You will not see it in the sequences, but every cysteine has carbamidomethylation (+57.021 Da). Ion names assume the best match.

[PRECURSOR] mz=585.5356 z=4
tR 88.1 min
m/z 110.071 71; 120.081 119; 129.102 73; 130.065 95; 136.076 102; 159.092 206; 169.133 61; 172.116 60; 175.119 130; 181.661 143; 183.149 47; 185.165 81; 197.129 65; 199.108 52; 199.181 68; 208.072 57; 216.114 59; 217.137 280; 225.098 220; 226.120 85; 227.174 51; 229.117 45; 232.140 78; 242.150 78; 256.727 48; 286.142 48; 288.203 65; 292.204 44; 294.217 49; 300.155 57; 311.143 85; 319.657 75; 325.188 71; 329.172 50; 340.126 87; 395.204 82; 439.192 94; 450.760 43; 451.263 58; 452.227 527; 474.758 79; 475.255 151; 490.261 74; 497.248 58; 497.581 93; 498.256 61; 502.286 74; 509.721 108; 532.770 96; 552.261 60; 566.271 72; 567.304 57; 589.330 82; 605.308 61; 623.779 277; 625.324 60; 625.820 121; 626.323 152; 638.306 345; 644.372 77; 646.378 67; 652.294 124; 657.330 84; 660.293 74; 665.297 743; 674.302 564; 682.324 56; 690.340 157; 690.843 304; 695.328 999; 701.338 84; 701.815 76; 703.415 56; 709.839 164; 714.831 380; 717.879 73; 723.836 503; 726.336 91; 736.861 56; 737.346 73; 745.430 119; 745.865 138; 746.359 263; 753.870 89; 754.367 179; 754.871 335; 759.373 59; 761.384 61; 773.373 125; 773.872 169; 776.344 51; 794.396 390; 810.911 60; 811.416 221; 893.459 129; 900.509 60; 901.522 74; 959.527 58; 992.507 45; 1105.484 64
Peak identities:
175.119  y1+ +R
232.140  y2+ +G
395.204  y3+ +Y
452.227  y4+ +G
638.306  y5+ +W
319.657  y5++
695.328  y6+ +G
794.396  y7+ +V
893.459  y8+ +V
225.098  b2+ +SH
340.126  b3+ +D
439.192  b4+ +V
509.721  b11++
623.779  b13++ +ID
674.302  b14++ +T
723.836  b15++ +V
773.373  b16++ +V
311.143  y5-NH3++
665.297  b14-H2O++
714.831  b15-H2O++
229.117  internal ID
286.142  internal GID
110.071  imm. H
136.076  imm. Y
159.092  imm. W
773.872  b16++ iso1
Best match: SHDVDGAAAHGIDTVVVGWGYGR
Assignment confidence: almost certain
Could also be: none
Modified residues: none
Formula: C102H151N31O33
Calculated monoisotopic mass: 2338.1091 Da
Precursor mass error: +1.8 ppm
Bond coverage: 14 of 22
From protein: Tyrosine-protein kinase PtkA (ptkA, P9WPI9)
Residues: 242-264
Residues whose order the peaks leave open: S1-H2, D5-G11, I12-D13

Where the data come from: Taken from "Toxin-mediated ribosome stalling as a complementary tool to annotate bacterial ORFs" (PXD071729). Taxonomy: Mycobacterium tuberculosis H37Rv. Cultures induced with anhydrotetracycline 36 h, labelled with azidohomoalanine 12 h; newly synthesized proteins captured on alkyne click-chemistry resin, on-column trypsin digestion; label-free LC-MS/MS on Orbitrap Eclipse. Digest: trypsin. Tandem mass spectra were obtained on Orbitrap Eclipse.